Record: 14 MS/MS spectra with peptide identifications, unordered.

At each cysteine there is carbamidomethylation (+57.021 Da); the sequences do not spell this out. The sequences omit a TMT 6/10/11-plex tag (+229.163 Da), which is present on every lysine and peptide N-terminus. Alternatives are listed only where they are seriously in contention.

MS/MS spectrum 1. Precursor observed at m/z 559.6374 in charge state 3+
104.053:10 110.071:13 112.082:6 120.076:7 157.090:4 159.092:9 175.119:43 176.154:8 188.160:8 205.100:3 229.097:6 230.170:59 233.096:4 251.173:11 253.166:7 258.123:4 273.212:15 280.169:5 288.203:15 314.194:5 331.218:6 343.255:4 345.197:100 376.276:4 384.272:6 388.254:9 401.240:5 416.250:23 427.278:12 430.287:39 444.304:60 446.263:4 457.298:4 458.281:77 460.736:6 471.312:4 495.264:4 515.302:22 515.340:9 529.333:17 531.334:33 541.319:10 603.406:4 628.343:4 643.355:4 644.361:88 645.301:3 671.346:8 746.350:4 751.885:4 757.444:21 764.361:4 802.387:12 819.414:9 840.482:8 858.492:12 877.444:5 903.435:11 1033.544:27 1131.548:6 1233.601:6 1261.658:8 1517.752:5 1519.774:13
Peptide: WIDLTMEDIRR
Conf.: 99%
Alternatives: none close
Organism: Homo sapiens
Matched peaks: [(104.053, "M immonium"), (159.092, "W immonium"), (175.119, "y1"), (205.100, "int TM-CO"), (230.170, "tag ion"), (233.096, "int TM"), (280.169, "y4^2"), (314.194, "y2-NH3"), (331.218, "y2"), (388.254, "a1"), (416.250, "b1"), (427.278, "y3-NH3"), (444.304, "y3"), (460.736, "y7^2"), (529.333, "b2"), (541.319, "y4-H2O"), (644.361, "b3"), (671.346, "y5-NH3"), (757.444, "b4"), (802.387, "y6-NH3"), (819.414, "y6"), (840.482, "b5-H2O"), (858.492, "b5"), (903.435, "y7-NH3"), (1033.544, "y8"), (1131.548, "y9-NH3"), (1233.601, "b8"), (1261.658, "y10")]

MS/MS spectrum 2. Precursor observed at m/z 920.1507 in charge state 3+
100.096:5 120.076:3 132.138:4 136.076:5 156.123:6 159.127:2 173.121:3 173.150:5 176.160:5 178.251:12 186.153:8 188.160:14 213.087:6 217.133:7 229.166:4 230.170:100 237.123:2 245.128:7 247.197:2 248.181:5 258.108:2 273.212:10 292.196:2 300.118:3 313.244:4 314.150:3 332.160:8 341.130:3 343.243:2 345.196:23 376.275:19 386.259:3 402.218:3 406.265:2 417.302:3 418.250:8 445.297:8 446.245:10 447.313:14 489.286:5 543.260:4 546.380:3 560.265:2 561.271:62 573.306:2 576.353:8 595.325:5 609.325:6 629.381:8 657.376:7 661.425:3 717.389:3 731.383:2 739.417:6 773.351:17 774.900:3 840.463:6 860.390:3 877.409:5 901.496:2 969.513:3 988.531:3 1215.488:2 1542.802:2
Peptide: DTDPDSKPFSLQETYEAK
Conf.: 99%
Alternatives: none close
Matched peaks: [(136.076, "Y immonium"), (230.170, "tag ion"), (300.118, "int PDS"), (314.150, "int PFS-H2O"), (332.160, "int PFS"), (345.196, "b1"), (376.275, "y1"), (418.250, "a2"), (446.245, "b2"), (447.313, "y2"), (543.260, "b3-H2O"), (561.271, "b3"), (573.306, "int PFSLQ"), (576.353, "y3"), (609.325, "b7^2"), (657.376, "int PDSK"), (731.383, "b9^2"), (739.417, "y4"), (773.351, "b5"), (774.900, "b10^2"), (840.463, "y5"), (860.390, "b6"), (901.496, "int PDSKPF"), (969.513, "y6")]

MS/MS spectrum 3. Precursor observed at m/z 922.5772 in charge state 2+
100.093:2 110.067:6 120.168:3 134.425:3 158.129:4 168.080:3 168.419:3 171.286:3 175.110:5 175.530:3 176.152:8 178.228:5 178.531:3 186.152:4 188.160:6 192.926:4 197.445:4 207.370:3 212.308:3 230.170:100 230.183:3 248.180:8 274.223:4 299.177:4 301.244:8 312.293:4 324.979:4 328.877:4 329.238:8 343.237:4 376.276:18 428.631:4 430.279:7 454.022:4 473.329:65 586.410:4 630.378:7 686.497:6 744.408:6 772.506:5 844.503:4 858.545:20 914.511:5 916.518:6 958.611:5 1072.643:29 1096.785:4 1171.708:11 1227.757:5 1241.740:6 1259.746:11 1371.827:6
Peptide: VKGDVDVSLPK
Conf.: 99%
Alternatives: none close
Organism: Homo sapiens
Matched peaks: [(230.170, "tag ion"), (301.244, "a1"), (329.238, "b1"), (376.276, "y1"), (473.329, "y2"), (586.410, "y3"), (686.497, "b2"), (772.506, "y5"), (858.545, "b4"), (1072.643, "b6"), (1171.708, "b7"), (1371.827, "b9")]

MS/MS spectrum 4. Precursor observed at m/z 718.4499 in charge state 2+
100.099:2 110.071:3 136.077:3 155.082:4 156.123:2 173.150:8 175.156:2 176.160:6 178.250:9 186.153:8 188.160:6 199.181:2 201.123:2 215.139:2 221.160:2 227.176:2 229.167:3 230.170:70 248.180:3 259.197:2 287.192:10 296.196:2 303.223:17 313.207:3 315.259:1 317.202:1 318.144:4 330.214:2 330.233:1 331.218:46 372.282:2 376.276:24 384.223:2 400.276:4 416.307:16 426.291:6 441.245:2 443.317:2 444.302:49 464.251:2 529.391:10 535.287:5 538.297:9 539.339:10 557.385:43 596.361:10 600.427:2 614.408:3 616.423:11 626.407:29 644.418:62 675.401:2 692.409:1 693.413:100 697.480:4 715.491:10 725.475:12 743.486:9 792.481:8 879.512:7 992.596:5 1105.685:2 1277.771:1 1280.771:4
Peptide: TLLSVPGYK
Conf.: 99%
Alternatives: none close
Organism: Homo sapiens
Matched peaks: [(136.077, "Y immonium"), (155.082, "int PG"), (199.181, "int LL-CO"), (201.123, "int LS"), (227.176, "int LL"), (230.170, "tag ion"), (303.223, "a1"), (318.144, "int PGY"), (331.218, "b1"), (376.276, "y1"), (416.307, "a2"), (426.291, "b2-H2O"), (444.302, "b2"), (529.391, "a3"), (539.339, "y2"), (557.385, "b3"), (596.361, "y3"), (616.423, "a4"), (626.407, "b4-H2O"), (644.418, "b4"), (675.401, "y4-H2O"), (693.413, "y4"), (715.491, "a5"), (725.475, "b5-H2O"), (743.486, "b5"), (792.481, "y5"), (879.512, "y6"), (992.596, "y7"), (1105.685, "y8")]

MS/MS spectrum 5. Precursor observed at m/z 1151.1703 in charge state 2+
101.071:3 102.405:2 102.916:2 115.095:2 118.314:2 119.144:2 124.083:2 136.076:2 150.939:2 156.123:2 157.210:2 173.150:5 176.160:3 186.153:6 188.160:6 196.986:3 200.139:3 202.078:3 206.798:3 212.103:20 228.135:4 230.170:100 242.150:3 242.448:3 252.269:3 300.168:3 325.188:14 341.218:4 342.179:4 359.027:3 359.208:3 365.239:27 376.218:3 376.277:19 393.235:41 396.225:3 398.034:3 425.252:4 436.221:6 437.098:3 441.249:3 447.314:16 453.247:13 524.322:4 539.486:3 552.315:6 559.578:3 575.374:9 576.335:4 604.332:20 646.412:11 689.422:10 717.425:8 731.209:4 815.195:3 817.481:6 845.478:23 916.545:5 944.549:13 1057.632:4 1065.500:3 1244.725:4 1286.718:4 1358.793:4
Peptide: YPNLQVIGGNVVTAAQAK
Conf.: 99%
Alternatives: none close
Organism: Homo sapiens
Matched peaks: [(101.071, "Q immonium"), (136.076, "Y immonium"), (228.135, "int IGG"), (230.170, "tag ion"), (325.188, "int PNL"), (341.218, "int LQV"), (342.179, "int IGGN"), (365.239, "a1"), (376.277, "y1"), (393.235, "b1"), (447.314, "y2"), (453.247, "int PNLQ"), (552.315, "int PNLQV"), (575.374, "y3"), (576.335, "a3"), (604.332, "b3"), (646.412, "y4"), (689.422, "a4"), (717.425, "b4"), (817.481, "a5"), (845.478, "b5"), (916.545, "a6"), (944.549, "b6"), (1057.632, "b7"), (1244.725, "y11")]

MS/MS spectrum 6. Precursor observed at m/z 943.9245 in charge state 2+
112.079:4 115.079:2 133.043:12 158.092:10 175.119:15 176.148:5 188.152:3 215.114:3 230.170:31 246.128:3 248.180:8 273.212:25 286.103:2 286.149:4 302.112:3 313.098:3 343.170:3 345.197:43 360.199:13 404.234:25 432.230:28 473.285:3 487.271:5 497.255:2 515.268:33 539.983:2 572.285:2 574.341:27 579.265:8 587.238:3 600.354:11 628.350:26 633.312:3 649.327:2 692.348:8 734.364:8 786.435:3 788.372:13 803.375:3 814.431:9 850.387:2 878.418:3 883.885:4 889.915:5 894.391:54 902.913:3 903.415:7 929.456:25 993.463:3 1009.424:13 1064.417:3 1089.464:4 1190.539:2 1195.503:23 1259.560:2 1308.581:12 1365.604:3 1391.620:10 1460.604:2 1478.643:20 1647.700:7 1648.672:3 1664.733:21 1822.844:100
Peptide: DSM(+15.99)IWDCTCIGAGR
Conf.: 99%
Alternatives: none close
Organism: Homo sapiens
Matched peaks: [(133.043, "C(cam) immonium"), (158.092, "y1-NH3"), (175.119, "y1"), (215.114, "y2-NH3"), (230.170, "tag ion"), (286.149, "y3-NH3"), (343.170, "y4-NH3"), (345.197, "b1"), (360.199, "y4"), (404.234, "a2"), (432.230, "b2"), (473.285, "y5"), (515.268, "b3-CH4SO"), (579.265, "b3"), (628.350, "b4-CH4SO"), (633.312, "y6"), (692.348, "b4"), (734.364, "y7"), (814.431, "b5-CH4SO"), (878.418, "b5"), (894.391, "y8"), (929.456, "b6-CH4SO"), (993.463, "b6"), (1009.424, "y9"), (1190.539, "b8-CH4SO"), (1195.503, "y10"), (1308.581, "y11"), (1391.620, "y12-CH4SO"), (1478.643, "y13-CH4SO")]

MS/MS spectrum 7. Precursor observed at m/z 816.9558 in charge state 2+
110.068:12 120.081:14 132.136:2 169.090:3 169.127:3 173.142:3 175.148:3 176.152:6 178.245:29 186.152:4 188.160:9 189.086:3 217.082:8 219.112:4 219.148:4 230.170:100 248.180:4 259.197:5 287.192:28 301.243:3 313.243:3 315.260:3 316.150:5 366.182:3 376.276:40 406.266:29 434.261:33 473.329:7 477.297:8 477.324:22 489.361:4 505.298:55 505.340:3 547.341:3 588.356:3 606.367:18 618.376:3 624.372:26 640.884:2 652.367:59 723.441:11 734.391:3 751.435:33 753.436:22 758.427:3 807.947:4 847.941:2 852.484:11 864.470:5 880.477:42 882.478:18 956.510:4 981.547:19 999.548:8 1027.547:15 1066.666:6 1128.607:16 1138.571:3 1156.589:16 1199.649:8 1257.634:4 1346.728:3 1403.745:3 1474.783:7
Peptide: GFAFVEFETK
Conf.: 99%
Alternatives: none close
Organism: Homo sapiens
Matched peaks: [(120.081, "F immonium"), (219.112, "int FA"), (230.170, "tag ion"), (259.197, "a1"), (287.192, "b1"), (366.182, "int FAF"), (376.276, "y1"), (406.266, "a2"), (434.261, "b2"), (477.324, "y2"), (505.298, "b3"), (588.356, "y3-H2O"), (606.367, "y3"), (624.372, "a4"), (652.367, "b4"), (723.441, "a5"), (751.435, "b5"), (753.436, "y4"), (807.947, "parent-H2O^2"), (852.484, "a6"), (864.470, "y5-H2O"), (880.477, "b6"), (882.478, "y5"), (981.547, "y6"), (999.548, "a7"), (1027.547, "b7"), (1128.607, "y7"), (1138.571, "b8-H2O"), (1156.589, "b8"), (1199.649, "y8"), (1257.634, "b9"), (1346.728, "y9")]

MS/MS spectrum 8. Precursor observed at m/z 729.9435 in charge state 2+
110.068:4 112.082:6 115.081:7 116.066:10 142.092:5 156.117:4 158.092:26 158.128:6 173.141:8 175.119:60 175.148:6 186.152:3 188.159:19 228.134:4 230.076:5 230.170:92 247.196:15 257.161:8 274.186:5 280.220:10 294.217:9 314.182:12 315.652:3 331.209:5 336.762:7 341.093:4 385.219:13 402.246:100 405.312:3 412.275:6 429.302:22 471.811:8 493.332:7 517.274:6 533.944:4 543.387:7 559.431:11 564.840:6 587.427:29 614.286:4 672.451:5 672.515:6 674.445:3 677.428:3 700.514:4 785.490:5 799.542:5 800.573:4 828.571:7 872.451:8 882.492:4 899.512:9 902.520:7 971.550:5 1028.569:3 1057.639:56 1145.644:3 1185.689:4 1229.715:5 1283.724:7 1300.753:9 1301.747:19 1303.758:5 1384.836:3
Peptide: KIQNDAGVR
Conf.: 99%
Alternatives: none close
Matched peaks: [(158.092, "y1-NH3"), (175.119, "y1"), (228.134, "int AGV"), (230.076, "int ND"), (230.170, "tag ion"), (257.161, "y2-NH3"), (274.186, "y2"), (314.182, "y3-NH3"), (331.209, "y3"), (385.219, "y4-NH3"), (402.246, "y4"), (471.811, "b4^2"), (517.274, "y5"), (559.431, "a1"), (564.840, "b6^2"), (587.427, "b1"), (614.286, "y6-NH3"), (672.515, "a2"), (700.514, "b2"), (800.573, "a3"), (828.571, "b3"), (872.451, "y8"), (1057.639, "b5"), (1185.689, "b7")]

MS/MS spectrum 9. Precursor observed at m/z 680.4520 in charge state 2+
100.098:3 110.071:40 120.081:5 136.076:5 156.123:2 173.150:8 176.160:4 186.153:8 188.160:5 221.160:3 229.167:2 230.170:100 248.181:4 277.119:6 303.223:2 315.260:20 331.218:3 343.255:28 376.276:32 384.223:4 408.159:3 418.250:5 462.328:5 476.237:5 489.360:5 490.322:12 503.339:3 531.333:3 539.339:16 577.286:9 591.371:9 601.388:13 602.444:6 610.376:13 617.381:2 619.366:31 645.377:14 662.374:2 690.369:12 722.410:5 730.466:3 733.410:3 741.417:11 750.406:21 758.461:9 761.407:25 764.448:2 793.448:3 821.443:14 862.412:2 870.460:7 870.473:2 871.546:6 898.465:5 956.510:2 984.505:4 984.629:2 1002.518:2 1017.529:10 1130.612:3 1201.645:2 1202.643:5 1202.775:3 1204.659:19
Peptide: TSLNILIK
Conf.: 90%
Alternatives: none close
Organism: Homo sapiens
Matched peaks: [(230.170, "tag ion"), (303.223, "a1"), (331.218, "b1"), (376.276, "y1"), (418.250, "b2"), (489.360, "y2"), (503.339, "a3"), (531.333, "b3"), (602.444, "y3"), (617.381, "a4"), (645.377, "b4"), (730.466, "a5"), (758.461, "b5"), (871.546, "b6"), (984.629, "b7")]

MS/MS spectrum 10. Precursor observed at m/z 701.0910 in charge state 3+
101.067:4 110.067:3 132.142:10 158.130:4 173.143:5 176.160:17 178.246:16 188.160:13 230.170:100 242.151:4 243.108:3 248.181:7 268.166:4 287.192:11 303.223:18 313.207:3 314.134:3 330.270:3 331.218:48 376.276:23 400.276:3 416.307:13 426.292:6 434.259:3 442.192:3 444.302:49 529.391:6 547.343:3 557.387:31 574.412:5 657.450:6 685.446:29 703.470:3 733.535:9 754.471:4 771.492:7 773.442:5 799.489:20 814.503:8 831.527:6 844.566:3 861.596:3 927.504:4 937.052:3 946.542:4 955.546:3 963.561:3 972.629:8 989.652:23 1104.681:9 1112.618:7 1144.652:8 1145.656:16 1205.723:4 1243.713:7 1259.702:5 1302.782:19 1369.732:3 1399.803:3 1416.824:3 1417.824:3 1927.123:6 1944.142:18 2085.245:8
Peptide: TIIQNPTDQQKK
Conf.: 99%
Alternatives: none close
Organism: Homo sapiens
Matched peaks: [(230.170, "tag ion"), (242.151, "int IQ"), (243.108, "int QN"), (303.223, "a1"), (314.134, "int PTD"), (331.218, "b1"), (376.276, "y1"), (416.307, "a2"), (426.292, "b2-H2O"), (442.192, "int PTDQ"), (444.302, "b2"), (529.391, "a3"), (557.387, "b3"), (657.450, "a4"), (685.446, "b4"), (733.535, "y2"), (771.492, "a5"), (799.489, "b5"), (844.566, "y3-NH3"), (861.596, "y3"), (972.629, "y4-NH3"), (989.652, "y4"), (1104.681, "y5"), (1112.618, "b8"), (1205.723, "y6"), (1302.782, "y7"), (1399.803, "y8-NH3"), (1416.824, "y8"), (1417.824, "y8+i")]

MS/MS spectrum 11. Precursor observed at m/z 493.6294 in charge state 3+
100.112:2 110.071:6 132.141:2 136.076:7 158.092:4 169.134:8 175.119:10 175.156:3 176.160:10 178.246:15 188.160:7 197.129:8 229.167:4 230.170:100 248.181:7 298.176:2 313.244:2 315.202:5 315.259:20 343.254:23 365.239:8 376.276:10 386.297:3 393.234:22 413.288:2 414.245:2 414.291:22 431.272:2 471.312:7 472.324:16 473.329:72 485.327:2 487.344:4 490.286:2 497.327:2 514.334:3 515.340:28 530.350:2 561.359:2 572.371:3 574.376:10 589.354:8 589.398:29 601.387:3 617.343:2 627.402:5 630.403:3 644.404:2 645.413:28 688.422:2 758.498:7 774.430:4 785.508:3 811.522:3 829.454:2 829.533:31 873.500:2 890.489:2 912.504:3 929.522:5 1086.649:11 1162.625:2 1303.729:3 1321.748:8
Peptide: YPVVSDGKR
Conf.: 98%
Alternatives: none close
Organism: Homo sapiens
Matched peaks: [(136.076, "Y immonium"), (158.092, "y1-NH3"), (175.119, "y1"), (230.170, "tag ion"), (365.239, "a1"), (393.234, "b1"), (490.286, "b2"), (561.359, "a3"), (572.371, "y3-NH3"), (589.354, "b3"), (589.398, "y3"), (688.422, "b4"), (774.430, "y5-NH3"), (873.500, "y6-NH3"), (890.489, "b6"), (1086.649, "y8")]

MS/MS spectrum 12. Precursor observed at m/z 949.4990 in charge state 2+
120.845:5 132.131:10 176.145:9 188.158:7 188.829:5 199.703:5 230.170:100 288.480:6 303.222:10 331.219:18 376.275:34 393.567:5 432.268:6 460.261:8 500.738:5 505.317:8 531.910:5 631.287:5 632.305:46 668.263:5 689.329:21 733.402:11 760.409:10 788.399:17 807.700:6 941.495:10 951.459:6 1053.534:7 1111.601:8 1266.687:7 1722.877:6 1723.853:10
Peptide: TEGDGVYTLNNEK
Conf.: 99%
Alternatives: none close
Organism: Homo sapiens
Matched peaks: [(230.170, "tag ion"), (303.222, "a1"), (331.219, "b1"), (376.275, "y1"), (432.268, "a2"), (460.261, "b2"), (505.317, "y2"), (632.305, "b4"), (689.329, "b5"), (733.402, "y4"), (788.399, "b6"), (951.459, "b7"), (1266.687, "y9")]

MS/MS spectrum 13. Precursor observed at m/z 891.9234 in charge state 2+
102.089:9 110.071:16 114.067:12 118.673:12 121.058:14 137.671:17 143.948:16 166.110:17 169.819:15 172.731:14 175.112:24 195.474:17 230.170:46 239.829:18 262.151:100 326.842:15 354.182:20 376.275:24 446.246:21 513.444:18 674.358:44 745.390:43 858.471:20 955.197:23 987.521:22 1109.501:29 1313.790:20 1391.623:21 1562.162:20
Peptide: SEIDALEMSSNDSR
Conf.: 90%
Alternatives: none close
Organism: Homo sapiens
Matched peaks: [(230.170, "tag ion"), (262.151, "y2"), (446.246, "b2"), (674.358, "b4"), (745.390, "b5"), (858.471, "b6"), (987.521, "b7"), (1109.501, "y10")]

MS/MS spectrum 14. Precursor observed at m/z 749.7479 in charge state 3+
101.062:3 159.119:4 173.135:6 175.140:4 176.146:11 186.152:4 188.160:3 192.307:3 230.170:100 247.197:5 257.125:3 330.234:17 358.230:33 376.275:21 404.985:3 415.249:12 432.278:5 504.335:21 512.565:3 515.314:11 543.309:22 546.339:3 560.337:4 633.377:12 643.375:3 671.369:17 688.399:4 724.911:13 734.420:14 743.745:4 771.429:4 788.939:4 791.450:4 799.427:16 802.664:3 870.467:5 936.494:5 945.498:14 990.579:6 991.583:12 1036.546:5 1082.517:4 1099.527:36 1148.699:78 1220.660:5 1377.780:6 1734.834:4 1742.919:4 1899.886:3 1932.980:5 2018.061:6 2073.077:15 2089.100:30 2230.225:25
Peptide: QGQQQAGGDGKTEQK
Conf.: 99%
Alternatives: none close
Organism: Homo sapiens
Matched peaks: [(230.170, "tag ion"), (257.125, "int QQ"), (330.234, "a1"), (358.230, "b1"), (376.275, "y1"), (415.249, "b2"), (504.335, "y2"), (515.314, "a3"), (543.309, "b3"), (546.339, "y5^2"), (633.377, "y3"), (643.375, "a4"), (671.369, "b4"), (724.911, "y10^2"), (734.420, "y4"), (743.745, "parent-H2O^3"), (771.429, "a5"), (788.939, "y11^2"), (799.427, "b5"), (870.467, "b6"), (936.494, "b14^2"), (945.498, "y14^2"), (1082.517, "b9-NH3"), (1099.527, "b9"), (1148.699, "y6"), (1377.780, "y9")]

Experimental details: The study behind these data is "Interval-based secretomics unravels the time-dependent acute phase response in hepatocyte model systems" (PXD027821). Sample organism: Homo sapiens. The study measures time-resolved protein secretion of the hepatocyte cell lines HepG2 and HepaRG after acute-phase stimulation with IL1b or IL6, using short serum-free collection windows over several days. It also tests ADAM and matrix metalloprotease inhibitors, such as TAPI-0, for their effect on cell surface shedding. Samples were multiplexed with TMT labels. Digested with trypsin. Mass spectrometer used: Q Exactive.